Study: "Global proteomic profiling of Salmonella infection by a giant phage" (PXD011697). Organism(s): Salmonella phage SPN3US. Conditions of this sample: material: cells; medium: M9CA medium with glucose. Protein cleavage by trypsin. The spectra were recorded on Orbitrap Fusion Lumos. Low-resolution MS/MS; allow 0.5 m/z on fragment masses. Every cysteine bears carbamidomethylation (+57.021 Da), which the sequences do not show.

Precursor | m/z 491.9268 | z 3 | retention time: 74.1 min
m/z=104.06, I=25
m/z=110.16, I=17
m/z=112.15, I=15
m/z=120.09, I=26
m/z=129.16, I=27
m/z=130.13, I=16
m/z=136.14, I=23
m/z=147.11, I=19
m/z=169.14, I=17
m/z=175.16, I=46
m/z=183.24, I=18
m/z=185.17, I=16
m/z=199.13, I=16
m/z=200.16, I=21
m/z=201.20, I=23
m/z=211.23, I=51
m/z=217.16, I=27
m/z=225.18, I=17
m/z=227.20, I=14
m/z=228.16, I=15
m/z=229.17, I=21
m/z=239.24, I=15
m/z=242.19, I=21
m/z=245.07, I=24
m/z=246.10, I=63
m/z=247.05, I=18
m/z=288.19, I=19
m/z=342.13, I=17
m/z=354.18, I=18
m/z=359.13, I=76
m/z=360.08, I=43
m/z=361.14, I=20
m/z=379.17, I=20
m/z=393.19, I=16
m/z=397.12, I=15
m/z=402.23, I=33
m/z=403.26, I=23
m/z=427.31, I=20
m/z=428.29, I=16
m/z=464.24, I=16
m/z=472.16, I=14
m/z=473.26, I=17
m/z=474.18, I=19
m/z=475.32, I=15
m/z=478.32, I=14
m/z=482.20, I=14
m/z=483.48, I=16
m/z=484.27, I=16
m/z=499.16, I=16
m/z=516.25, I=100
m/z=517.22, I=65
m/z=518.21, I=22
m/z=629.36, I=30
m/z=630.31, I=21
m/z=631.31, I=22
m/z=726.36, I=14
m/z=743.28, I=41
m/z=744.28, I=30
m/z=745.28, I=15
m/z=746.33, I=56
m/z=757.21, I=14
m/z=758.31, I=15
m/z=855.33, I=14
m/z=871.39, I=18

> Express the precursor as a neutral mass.
1472.759 Da, where the mass equals 3 times (m/z − 1.00728).

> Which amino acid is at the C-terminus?
Arginine, written R.

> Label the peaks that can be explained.
175.16 [y_1 +R]; 288.19 [y_2 +I]; 402.23 [y_3 +N]; 516.25 [y_4 +N]; 629.36 [y_5 +L]; 743.28 [y_6 +N]; 871.39 [y_7 +Q]; 246.10 [b_2 +MN]; 359.13 [b_3 +L]; 342.13 [b_3-NH3]; 472.16 [b_4-H2O]; 104.06 [imm M]

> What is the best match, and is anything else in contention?
MNLMLQNLNNIR, very strong, 99%

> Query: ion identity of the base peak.
The peak at m/z 516.25 comes from y_4, that is, the last 4 residues (NNIR), charge 1+.

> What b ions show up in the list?
b2 and b3.

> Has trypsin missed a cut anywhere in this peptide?
No missed cleavages.